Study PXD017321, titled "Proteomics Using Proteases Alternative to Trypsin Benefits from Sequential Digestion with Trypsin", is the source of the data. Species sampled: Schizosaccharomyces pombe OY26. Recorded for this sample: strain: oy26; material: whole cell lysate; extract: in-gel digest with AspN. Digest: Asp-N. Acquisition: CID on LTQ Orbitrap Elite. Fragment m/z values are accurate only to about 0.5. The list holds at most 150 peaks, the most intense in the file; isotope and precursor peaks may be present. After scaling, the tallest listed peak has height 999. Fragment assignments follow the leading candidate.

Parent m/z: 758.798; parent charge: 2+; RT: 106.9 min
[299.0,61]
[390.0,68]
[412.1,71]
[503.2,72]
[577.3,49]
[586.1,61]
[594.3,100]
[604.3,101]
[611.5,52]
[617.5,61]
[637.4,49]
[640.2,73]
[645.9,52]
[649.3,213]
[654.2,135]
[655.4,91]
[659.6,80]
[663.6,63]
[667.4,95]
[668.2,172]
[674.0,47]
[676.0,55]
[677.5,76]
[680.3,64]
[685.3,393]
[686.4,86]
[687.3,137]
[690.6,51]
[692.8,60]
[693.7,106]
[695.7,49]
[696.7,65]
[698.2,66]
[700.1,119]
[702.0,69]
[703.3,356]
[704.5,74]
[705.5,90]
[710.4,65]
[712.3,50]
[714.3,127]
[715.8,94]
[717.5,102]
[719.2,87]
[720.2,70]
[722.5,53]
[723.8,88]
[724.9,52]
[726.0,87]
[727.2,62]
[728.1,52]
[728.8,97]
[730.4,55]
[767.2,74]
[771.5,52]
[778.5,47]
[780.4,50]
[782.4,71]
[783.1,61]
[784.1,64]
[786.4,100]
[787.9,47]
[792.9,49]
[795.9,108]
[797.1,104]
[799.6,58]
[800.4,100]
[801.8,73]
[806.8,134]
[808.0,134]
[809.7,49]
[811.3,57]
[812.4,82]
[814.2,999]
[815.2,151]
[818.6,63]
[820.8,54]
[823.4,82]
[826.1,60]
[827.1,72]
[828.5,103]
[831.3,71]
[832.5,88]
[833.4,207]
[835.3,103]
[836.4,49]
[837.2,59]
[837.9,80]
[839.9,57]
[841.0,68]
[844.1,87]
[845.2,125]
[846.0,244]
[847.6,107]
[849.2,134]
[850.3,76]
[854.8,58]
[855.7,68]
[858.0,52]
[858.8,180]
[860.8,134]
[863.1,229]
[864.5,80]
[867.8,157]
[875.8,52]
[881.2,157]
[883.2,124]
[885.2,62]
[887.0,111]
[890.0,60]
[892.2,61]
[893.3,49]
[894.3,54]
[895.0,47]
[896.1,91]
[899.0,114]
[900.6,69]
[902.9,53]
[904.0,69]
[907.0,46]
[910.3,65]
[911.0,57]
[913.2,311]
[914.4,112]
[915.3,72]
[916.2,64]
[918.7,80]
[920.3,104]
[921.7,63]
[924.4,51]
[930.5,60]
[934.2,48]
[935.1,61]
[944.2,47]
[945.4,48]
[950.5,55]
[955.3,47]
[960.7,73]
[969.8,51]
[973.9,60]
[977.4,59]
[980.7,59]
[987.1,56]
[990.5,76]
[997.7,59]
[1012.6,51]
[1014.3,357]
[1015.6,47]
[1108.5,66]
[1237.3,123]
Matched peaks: 390.0 b3, 503.2 b4, 586.1 b5-18, 604.3 b5, 654.2 y5, 685.3 b6-18, 686.4 b6-18+i, 703.3 b6, 704.5 b6+i, 814.2 y6, 815.2 y6+i, 845.2 b7-18, 863.1 b7, 913.2 y7, 977.4 b8, 1014.3 y8, 1237.3 b10
Interpretation: DNC[+57.0215]ITVC[+57.0215]NMENF - near certain
Modified residues: carbamidomethylation on C3 and carbamidomethylation on C7
Chemical formula: C60H93N17O23S3
Theoretical neutral mass: 1515.5792 Da
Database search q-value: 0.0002
Observed mass: 1515.581 Da